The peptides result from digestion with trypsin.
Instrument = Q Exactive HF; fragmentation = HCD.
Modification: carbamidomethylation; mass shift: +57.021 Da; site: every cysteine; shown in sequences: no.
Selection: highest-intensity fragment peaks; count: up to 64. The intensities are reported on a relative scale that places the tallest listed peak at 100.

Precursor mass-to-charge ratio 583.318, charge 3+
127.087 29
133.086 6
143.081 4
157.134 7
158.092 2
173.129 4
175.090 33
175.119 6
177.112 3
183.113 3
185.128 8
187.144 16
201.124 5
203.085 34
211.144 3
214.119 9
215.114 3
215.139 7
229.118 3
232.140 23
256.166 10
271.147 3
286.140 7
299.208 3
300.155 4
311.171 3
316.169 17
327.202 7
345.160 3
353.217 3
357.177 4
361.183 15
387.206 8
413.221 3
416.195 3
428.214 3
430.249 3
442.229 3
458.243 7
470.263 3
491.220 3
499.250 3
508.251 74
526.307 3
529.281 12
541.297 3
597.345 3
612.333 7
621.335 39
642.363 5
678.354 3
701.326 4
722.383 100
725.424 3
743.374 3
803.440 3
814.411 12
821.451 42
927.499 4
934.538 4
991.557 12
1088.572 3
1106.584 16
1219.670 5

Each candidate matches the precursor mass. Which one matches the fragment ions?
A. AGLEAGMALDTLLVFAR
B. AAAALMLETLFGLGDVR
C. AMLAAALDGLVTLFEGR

Which one? C, AMLAAALDGLVTLFEGR.

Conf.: confident
Interpreted peaks:
143.081 → internal AA
157.134 → internal LA-28
158.092 → y1-17
173.129 → internal VT-28
175.090 → a2
175.119 → y1
183.113 → internal VT-18
185.128 → internal LA
187.144 → internal TL-28
201.124 → internal VT
203.085 → b2
214.119 → internal AAA
215.114 → y2-17
215.139 → internal TL
229.118 → internal LD
232.140 → y2
256.166 → internal LAA
286.140 → internal LDG
300.155 → internal ALD
311.171 → y5^2
316.169 → b3
327.202 → internal LAAA
357.177 → internal ALDG
361.183 → y3
387.206 → b4
430.249 → a5
458.243 → b5
491.220 → y4-17
508.251 → y4
529.281 → b6
621.335 → y5
642.363 → b7
722.383 → y6
803.440 → y7-18
814.411 → b9
821.451 → y7
927.499 → b10
934.538 → y8
991.557 → y9
1088.572 → y10-18
1106.584 → y10
1219.670 → y11